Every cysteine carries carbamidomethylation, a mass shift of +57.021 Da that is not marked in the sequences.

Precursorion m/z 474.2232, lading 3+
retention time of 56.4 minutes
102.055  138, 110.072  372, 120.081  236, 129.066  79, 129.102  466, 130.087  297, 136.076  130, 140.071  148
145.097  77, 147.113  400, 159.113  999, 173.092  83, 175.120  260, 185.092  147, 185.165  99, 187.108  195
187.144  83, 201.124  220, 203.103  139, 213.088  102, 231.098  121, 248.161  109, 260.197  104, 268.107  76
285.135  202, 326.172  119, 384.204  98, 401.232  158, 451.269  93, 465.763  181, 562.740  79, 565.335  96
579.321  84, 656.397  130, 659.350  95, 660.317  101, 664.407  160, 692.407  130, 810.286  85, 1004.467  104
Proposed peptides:
#1 SVETTDEHDFIK [0.90]
Chemical formula: C61H93N15O24
Monoisotopic mass: 1419.6518 Da
Share of listed intensity explained: 56%
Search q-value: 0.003
Order not shown by the fragments: S1-V2, E3-T4, T5-E7, H8-F10
Assigned peaks: 102.055 immonium E, 110.072 immonium H, 120.081 immonium F, 129.102 y1-H2O, 130.087 y1-NH3, 147.113 y1, 159.113 a2, 185.092 int. TT-H2O, 187.108 b2, 203.103 int. TT, 213.088 int. ET-H2O, 231.098 int. ET, 260.197 y2, 659.350 y5, 1004.467 y8

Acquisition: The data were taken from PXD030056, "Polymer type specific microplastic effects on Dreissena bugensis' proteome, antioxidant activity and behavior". The sample was sourced from Dreissena rostriformis bugensis. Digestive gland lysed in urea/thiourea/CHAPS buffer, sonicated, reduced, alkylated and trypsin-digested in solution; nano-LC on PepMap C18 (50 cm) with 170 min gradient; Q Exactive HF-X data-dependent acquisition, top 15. The sample: material: digestive gland. Digestion protease: trypsin. Instrument for these spectra: Q Exactive HF-X.